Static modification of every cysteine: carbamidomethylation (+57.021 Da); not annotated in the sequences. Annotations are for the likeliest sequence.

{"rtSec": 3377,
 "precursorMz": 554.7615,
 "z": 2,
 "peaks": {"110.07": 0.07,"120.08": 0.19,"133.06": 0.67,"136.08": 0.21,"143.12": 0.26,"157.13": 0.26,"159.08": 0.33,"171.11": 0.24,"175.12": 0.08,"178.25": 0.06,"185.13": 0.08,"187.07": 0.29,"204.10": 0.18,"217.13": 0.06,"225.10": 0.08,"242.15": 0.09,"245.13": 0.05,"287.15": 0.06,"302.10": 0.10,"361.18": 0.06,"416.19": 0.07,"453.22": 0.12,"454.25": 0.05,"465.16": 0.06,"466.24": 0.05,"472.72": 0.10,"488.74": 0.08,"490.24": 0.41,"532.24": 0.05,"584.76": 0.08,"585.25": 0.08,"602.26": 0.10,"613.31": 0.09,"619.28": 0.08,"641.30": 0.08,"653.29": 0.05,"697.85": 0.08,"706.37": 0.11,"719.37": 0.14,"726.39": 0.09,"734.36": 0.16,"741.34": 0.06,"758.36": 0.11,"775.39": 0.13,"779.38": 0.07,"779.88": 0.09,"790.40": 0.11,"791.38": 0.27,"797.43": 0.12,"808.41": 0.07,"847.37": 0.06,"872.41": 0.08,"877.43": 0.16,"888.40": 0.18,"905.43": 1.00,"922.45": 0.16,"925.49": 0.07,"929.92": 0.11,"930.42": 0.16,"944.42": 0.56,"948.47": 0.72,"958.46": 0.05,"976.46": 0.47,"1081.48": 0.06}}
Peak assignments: Imm-F (120.08) | y1 (133.06) | a2 (159.08) | b2 (187.07) | y2 (204.10) | PF-CO internal (217.13) | PF internal (245.13) | PFGN internal (416.19) | b8 2+ (453.22) | b9 2+ (488.74) | b4 (490.24) | y6-NH3 (602.26) | y6 (619.28) | a6 (706.37) | b6 (734.36) | y7-NH3 (758.36) | y7 (775.39) | b7 (791.38) | a8 (877.43) | b8-NH3 (888.40) | b8 (905.43) | y8 (922.45) | a9 (948.47) | b9-H2O (958.46) | b9 (976.46)
Proposed peptides:
1. DAFRPFGNAN 0.99
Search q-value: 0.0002
Precursor neutral mass: 1107.508 Da
Termini: one end was not made by the enzyme

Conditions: Sample from Moorella thermoacetica ATCC 39073. Enzymatic digestion was performed using trypsin. Fragment spectra were generated by HCD and measured on Orbitrap Fusion Lumos.